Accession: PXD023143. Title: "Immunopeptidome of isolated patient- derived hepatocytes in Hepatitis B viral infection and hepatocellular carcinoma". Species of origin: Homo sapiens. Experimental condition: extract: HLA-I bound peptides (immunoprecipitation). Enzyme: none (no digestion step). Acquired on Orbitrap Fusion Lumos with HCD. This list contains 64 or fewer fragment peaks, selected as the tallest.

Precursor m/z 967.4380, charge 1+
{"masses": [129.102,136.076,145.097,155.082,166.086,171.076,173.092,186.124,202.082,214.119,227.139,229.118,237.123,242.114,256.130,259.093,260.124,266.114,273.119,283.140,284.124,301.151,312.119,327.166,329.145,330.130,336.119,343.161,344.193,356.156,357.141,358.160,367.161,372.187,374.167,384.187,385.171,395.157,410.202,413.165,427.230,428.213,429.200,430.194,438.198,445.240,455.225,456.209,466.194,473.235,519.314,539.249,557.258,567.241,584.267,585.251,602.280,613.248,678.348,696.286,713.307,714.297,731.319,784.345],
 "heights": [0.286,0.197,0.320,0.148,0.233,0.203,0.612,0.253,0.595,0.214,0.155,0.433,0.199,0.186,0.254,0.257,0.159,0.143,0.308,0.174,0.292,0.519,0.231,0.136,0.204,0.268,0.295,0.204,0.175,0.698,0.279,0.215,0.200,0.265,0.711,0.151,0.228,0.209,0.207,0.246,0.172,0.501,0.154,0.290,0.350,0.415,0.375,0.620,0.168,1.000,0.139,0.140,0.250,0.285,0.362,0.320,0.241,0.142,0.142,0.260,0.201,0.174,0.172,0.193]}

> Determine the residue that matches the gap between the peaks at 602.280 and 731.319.
Subtraction gives 129.039, which matches the residue mass of glutamate (E) (129.043).

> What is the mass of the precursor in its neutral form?
Take the m/z, subtract 1.00728, multiply what remains by 1, and you get 966.431 Da.

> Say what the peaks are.
145.097: a2, 166.086: y1, 173.092: b2, 237.123: y2, 260.124: b3, 273.119: internal ASN, 283.140: internal SNV-H2O, 301.151: internal SNV, 312.119: internal EEA-H2O, 330.130: internal EEA, 343.161: internal NVE, 356.156: b4-H2O, 357.141: b4-NH3, 358.160: internal VEE, 372.187: internal ASNV, 374.167: b4, 429.200: internal VEEA, 430.194: internal SNVE, 445.240: a5, 455.225: b5-H2O, 456.209: b5-NH3, 473.235: b5, 584.267: b6-H2O, 585.251: b6-NH3, 602.280: b6, 713.307: b7-H2O, 714.297: b7-NH3, 731.319: b7, 784.345: b8-H2O

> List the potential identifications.
TASNVEEAF - near certain, 99%